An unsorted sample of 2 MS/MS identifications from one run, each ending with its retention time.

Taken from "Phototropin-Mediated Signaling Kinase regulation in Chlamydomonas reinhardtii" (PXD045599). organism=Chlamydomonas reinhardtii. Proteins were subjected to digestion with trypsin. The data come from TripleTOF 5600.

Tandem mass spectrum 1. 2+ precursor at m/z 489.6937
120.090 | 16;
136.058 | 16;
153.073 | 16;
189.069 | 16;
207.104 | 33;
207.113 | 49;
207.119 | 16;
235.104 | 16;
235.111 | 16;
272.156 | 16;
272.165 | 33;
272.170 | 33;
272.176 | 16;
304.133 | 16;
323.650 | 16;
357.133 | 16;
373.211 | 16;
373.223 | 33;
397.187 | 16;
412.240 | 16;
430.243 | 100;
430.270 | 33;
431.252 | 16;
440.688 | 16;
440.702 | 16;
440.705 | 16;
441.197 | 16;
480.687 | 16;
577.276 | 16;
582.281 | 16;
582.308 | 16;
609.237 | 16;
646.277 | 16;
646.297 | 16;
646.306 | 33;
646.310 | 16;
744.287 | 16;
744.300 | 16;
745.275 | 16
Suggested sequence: SFS[Phospho]M[Oxidation]GTPR (0.95)
Identified fragments:
207.11 a2
235.11 b2
272.17 y2
304.13 b3-H3PO4
323.65 y6-H3PO4++
373.22 y3
397.19 y7-H3PO4++
412.24 y4-H2O
430.24 y4
440.70 prec-H3PO4++
480.69 prec-H2O++
577.28 y5
609.24 b6-H3PO4
646.30 y6-H3PO4
744.29 y6
Elution time: 41.4 minutes

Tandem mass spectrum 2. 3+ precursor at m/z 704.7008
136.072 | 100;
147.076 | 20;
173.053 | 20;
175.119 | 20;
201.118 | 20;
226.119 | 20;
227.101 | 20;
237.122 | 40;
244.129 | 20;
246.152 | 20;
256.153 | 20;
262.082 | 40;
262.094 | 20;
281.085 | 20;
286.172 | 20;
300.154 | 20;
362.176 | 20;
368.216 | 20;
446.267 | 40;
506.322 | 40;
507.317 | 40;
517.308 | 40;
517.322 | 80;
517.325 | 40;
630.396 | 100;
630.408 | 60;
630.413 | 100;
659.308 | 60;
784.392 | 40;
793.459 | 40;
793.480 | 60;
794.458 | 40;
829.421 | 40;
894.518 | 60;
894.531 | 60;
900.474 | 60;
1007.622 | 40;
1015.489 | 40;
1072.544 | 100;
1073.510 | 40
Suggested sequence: GTDKQEAVEM[Oxidation]LTYLATVAR (0.99)
Identified fragments:
175.12 y1
246.15 y2
300.15 internal EAV
362.18 internal M[Oxidation]LT
446.27 y4
517.31 y5
630.40 y6
659.31 b6
793.46 y7
794.46 y7 M+1
829.42 b8
894.52 y8
Elution time: 76.7 minutes